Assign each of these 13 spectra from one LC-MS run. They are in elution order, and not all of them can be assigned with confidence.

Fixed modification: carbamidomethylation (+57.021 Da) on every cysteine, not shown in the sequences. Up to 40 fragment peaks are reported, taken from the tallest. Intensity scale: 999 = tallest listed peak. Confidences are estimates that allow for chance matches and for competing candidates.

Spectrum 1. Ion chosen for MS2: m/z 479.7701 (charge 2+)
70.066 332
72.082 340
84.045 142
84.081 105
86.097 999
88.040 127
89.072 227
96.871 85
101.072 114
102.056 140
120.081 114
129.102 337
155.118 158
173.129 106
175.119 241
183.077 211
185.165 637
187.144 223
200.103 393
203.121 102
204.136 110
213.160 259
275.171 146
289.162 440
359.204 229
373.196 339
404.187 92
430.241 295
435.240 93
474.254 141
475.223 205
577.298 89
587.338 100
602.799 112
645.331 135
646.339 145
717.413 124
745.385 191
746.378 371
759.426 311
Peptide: VITENVQR [leaning]
Observed mass: 957.526 Da
Labelled peaks: 175.119 -> y1; 645.331 -> y5; 746.378 -> y6; 213.160 -> b2; 185.165 -> a2; 72.082 -> imm(V); 84.045 -> imm(E-H2O); 86.097 -> imm(L/I); 101.072 -> imm(Q); 102.056 -> imm(E)

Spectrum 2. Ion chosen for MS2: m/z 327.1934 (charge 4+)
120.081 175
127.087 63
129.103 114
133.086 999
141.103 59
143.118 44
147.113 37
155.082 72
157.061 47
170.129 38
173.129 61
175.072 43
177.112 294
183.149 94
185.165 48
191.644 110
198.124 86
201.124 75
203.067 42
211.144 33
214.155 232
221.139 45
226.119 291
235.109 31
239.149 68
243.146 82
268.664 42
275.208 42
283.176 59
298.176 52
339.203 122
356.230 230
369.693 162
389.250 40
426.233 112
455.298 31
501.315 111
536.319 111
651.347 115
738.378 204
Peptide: no confident match
Observed mass: 1304.744 Da

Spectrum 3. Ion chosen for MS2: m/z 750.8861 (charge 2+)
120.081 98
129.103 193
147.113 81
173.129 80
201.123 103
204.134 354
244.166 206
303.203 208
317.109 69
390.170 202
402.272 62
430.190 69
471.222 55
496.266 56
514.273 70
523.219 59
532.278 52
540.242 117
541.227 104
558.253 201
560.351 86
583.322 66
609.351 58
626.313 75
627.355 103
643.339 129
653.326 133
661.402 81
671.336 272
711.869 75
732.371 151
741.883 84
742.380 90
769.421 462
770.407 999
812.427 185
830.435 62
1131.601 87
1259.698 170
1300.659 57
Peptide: unassigned
Observed mass: 1499.758 Da

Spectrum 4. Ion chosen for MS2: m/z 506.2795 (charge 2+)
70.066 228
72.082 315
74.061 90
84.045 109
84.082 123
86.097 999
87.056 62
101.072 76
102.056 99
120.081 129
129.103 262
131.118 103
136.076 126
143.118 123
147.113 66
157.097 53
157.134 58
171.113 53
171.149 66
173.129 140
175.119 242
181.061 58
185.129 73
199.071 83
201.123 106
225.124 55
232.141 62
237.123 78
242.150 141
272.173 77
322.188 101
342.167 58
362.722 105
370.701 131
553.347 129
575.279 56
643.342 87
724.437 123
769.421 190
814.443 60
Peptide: LASPPEELR [leaning]
Observed mass: 1010.544 Da
Labelled peaks: 175.119 -> y1; 643.342 -> y5; 370.701 -> y6²⁺; 185.129 -> b2; 157.134 -> a2; 70.066 -> imm(P); 84.045 -> imm(E-H2O); 86.097 -> imm(L/I); 102.056 -> imm(E)

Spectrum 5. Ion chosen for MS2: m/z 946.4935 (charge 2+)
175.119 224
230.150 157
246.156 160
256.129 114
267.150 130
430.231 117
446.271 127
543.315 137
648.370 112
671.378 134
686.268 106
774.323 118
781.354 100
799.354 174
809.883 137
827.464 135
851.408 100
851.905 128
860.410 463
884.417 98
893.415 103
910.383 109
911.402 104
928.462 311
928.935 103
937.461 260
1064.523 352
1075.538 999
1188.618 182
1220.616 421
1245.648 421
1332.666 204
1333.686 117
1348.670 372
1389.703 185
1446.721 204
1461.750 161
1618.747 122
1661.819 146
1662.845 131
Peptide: unknown
Observed mass: 1890.972 Da
Part of the spectrum fits: TKAEIQGVTEETTTGVAR (2+), giving 175.119 -> y1; 230.150 -> b2; 246.156 -> y2; 430.231 -> b4; 543.315 -> b5; 827.464 -> b8; 1064.523 -> y10; 1220.616 -> y12; 1348.670 -> y13; 1461.750 -> y14

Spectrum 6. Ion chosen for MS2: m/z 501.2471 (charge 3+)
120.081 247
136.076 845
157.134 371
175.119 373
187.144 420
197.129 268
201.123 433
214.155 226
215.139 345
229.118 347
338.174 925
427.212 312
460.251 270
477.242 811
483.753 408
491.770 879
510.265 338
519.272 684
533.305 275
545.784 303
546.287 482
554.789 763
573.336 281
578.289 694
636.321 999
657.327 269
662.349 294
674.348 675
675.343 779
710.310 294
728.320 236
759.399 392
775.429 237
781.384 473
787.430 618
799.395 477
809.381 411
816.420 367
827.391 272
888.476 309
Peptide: not identified
Observed mass: 1500.719 Da

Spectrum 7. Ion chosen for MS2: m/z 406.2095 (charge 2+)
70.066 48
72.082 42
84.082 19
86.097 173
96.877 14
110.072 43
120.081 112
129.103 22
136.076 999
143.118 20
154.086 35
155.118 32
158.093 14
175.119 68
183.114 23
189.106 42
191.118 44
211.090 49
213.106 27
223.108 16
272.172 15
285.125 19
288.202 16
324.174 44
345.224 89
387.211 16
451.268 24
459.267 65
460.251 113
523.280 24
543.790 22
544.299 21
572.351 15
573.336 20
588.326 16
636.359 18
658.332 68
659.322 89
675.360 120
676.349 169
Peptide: no peptide assigned
Observed mass: 810.404 Da

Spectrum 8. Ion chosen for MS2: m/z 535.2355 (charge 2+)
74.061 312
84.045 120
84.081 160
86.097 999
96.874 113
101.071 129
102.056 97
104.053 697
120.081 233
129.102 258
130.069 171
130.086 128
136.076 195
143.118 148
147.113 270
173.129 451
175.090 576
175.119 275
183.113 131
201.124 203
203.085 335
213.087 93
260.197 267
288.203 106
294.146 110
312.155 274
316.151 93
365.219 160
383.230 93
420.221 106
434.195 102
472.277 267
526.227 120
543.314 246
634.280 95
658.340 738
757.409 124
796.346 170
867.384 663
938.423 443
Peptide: no peptide assigned
Observed mass: 1068.456 Da

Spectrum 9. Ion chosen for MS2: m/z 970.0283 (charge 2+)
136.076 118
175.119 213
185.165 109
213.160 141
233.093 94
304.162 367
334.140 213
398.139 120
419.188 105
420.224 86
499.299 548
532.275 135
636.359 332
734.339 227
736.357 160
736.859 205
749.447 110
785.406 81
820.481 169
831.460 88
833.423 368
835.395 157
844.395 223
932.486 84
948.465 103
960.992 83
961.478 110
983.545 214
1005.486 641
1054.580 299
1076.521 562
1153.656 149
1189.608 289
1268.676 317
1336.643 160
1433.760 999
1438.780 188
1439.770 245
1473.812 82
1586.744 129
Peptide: unknown
Observed mass: 1938.042 Da
Part of the spectrum fits: VLESAGIDVAYAIHPVAGR (2+), giving 175.119 -> y1; 213.160 -> b2; 499.299 -> y5; 636.359 -> y6; 749.447 -> y7; 785.406 -> b8; 820.481 -> y8; 983.545 -> y9; 1054.580 -> y10; 1189.608 -> b12; 1268.676 -> y12; 1438.780 -> y14

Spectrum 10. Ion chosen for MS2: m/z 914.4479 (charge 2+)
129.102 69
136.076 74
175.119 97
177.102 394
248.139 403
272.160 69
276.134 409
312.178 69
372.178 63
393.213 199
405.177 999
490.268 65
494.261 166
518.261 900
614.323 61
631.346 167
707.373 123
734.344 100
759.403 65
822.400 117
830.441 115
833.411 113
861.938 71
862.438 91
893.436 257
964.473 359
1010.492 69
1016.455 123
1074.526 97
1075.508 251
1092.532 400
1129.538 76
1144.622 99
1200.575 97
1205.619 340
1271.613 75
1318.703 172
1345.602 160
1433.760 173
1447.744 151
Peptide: unassigned
Observed mass: 1826.881 Da

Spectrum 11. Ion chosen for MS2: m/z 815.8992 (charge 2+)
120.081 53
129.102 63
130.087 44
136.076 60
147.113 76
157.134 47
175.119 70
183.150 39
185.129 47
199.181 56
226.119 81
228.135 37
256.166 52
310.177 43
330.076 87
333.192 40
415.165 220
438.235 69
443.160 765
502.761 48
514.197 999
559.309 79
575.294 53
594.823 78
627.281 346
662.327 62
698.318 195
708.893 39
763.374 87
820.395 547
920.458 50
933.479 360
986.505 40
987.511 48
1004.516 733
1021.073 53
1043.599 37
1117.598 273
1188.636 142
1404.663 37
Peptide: none found
Observed mass: 1629.784 Da

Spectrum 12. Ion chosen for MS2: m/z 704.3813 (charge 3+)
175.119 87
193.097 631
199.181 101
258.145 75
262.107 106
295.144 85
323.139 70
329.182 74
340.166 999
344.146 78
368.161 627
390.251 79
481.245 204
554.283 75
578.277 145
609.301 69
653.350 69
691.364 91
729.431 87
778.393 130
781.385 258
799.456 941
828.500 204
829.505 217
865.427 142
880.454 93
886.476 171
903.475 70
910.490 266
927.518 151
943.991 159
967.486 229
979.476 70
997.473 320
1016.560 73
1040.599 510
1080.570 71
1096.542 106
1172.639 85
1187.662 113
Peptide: no reliable match
Observed mass: 2110.122 Da
Part of the spectrum fits: GSIALSVGGSYELR (2+), giving 175.119 -> y1; 258.145 -> b3; 329.182 -> b4; 781.385 -> y7; 880.454 -> y8; 967.486 -> y9; 1080.570 -> y10

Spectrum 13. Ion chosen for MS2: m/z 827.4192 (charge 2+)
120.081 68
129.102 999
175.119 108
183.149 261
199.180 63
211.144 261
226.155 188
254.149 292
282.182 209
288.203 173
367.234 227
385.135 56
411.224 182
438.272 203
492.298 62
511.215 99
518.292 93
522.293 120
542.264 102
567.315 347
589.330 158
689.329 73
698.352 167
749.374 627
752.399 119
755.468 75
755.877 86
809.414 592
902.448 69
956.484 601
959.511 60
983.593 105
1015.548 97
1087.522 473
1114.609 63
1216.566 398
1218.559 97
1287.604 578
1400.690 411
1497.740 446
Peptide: unknown
Observed mass: 1652.824 Da

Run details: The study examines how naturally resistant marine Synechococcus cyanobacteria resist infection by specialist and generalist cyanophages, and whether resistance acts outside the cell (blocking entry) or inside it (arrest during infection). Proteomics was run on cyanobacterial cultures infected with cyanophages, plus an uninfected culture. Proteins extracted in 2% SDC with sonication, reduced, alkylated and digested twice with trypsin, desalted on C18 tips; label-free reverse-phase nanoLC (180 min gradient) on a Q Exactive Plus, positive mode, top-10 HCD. Digestion protease: trypsin. Acquired with HCD fragmentation.